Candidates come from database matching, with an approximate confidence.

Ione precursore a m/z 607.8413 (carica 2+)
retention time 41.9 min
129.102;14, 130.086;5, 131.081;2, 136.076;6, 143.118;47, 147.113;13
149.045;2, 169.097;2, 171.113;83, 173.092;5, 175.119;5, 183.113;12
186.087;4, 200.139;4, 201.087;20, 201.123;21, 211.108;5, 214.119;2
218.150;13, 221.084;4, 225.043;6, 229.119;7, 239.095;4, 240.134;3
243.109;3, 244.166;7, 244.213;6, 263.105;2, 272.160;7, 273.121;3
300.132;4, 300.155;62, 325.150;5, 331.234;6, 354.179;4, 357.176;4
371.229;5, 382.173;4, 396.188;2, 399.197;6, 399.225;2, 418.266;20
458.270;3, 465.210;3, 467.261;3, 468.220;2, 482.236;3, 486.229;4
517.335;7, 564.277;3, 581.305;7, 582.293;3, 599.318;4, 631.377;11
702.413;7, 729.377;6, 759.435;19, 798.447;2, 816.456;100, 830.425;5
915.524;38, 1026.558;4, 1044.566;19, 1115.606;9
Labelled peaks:
129.102 → y1-H2O
130.086 → y1-NH3
143.118 → a2
147.113 → y1
171.113 → b2
173.092 → int(AE-CO)
186.087 → int(AN)
200.139 → y2-H2O
201.087 → int(AE)
201.123 → y2-NH3
211.108 → int(EV-H2O)
214.119 → int(NV)
218.150 → y2
229.119 → int(EV)
243.109 → int(GAN)
272.160 → a3
300.132 → int(GGAN)
300.155 → b3
331.234 → y3
357.176 → int(AEVG)
371.229 → a4
399.225 → b4
418.266 → y4
458.270 → y10^2
517.335 → y5
631.377 → y6
702.413 → y7
759.435 → y8
798.447 → y9-H2O
816.456 → y9
915.524 → y10
1026.558 → y11-H2O
1044.566 → y11
1115.606 → y12
Best candidate: VAEVGGANVSIAK
Confidence: 99%
Chemical formula: C52H91N15O18
Calculated mass: 1213.6667 Da
Precursor mass error: +1.1 ppm
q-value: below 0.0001
Protein match: Myosin heavy chain (EHI_110180, C4LU72)
Residues: 2011-2023
Protein's organism: Entamoeba histolytica
Observed mass: 1213.668 Da
Order not fixed by the main ion series: none

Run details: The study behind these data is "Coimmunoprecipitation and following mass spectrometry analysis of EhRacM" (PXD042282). Source organism: Entamoeba histolytica HM-1:IMSS. Proteolysis: trypsin. The peptides were measured on Orbitrap Fusion Lumos.